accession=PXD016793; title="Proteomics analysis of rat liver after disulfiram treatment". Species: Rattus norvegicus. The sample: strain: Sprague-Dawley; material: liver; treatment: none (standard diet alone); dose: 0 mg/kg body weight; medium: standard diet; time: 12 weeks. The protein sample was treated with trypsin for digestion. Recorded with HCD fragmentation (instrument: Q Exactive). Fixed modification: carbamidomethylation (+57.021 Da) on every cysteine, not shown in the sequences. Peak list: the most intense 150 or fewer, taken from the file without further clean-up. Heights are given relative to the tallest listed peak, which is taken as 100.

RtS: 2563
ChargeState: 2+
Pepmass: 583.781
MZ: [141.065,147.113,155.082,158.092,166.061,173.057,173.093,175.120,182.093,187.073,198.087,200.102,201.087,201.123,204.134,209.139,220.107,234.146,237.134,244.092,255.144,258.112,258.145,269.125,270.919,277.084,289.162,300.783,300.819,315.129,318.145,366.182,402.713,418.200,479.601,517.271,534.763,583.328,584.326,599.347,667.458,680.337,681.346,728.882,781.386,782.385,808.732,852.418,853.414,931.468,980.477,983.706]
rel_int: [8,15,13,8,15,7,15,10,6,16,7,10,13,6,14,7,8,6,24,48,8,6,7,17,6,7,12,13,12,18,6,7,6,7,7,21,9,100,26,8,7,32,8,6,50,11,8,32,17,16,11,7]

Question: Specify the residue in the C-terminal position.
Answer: Arginine, written R.

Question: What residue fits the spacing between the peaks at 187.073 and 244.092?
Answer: Gap of 57.019 observed, consistent with residue mass 57.021 for glycine (G).

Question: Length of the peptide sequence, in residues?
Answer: Number of residues: 11.

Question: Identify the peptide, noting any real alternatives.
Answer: ADGAATYVENR
Conf.: 0.90

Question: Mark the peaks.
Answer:
781.39 → y6
244.09 → b3
852.42 → y7
680.34 → y5
517.27 → y4
315.13 → b4
853.41 → y7+i
187.07 → b2
173.09 → int(AT)
155.08 → int(AT-18)
289.16 → y2
782.39 → y6+i
980.48 → y9
200.10 → int(GAA)
175.12 → y1
158.09 → y1-17
681.35 → y5+i
418.20 → y3
173.06 → int(DG)

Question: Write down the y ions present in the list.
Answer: y1, y2, y3, y4, y5, y6, y7 and y9.